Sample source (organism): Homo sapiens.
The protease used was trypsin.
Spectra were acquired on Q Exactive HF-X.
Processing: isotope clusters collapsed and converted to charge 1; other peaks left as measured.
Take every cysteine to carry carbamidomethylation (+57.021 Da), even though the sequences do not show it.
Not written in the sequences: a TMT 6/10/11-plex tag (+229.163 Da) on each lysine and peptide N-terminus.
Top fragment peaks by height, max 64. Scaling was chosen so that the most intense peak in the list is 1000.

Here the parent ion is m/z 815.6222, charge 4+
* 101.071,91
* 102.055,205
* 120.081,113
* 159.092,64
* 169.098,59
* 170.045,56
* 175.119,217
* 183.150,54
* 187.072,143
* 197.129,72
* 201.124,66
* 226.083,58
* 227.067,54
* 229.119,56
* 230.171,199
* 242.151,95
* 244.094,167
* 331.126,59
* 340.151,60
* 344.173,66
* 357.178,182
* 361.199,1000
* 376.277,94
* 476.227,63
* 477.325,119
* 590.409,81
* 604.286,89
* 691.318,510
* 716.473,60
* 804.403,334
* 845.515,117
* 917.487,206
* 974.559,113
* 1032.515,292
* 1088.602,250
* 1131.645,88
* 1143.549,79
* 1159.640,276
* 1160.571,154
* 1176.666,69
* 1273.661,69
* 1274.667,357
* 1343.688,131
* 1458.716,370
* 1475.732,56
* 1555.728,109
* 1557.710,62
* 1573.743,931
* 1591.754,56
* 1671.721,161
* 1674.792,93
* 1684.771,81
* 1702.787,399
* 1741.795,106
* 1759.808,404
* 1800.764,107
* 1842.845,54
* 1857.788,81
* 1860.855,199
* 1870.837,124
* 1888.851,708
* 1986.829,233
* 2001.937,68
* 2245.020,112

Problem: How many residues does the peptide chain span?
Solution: The peptide has 23 residues.

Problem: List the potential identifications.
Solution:
1) KEEENADS[Phospho]DDEGELQDLLSQDWR [secure]

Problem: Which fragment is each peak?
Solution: 101.071 is imm(Q), 102.055 is imm(E), 159.092 is imm(W), 175.119 is y1, 187.072 is internal AD, 201.124 is internal LS, 226.083 is internal EN-H2O, 229.119 is internal DL, 230.171 is intact tag, 242.151 is internal LQ, 244.094 is internal EN, 331.126 is internal SQD, 344.173 is y2-NH3, 357.178 is internal LQD, 361.199 is y2, 476.227 is y3, 604.286 is y4, 691.318 is y5, 716.473 is b2, 804.403 is y6, 845.515 is b3, 917.487 is y7, 974.559 is b4, 1032.515 is y8, 1088.602 is b5, 1131.645 is a6, 1143.549 is y9-NH3, 1159.640 is b6, 1160.571 is y9, 1273.661 is y10, 1274.667 is b7, 1343.688 is b8-H3PO4, 1458.716 is b9-H3PO4, 1573.743 is b10-H3PO4, 1671.721 is b10, 1702.787 is b11-H3PO4, 1759.808 is b12-H3PO4, 1800.764 is b11, 1857.788 is b12, 1888.851 is b13-H3PO4, 1986.829 is b13, 2001.937 is b14-H3PO4, 2245.020 is b16-H3PO4

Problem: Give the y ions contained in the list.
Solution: y1, y2, y3, y4, y5, y6, y7, y8, y9 and y10.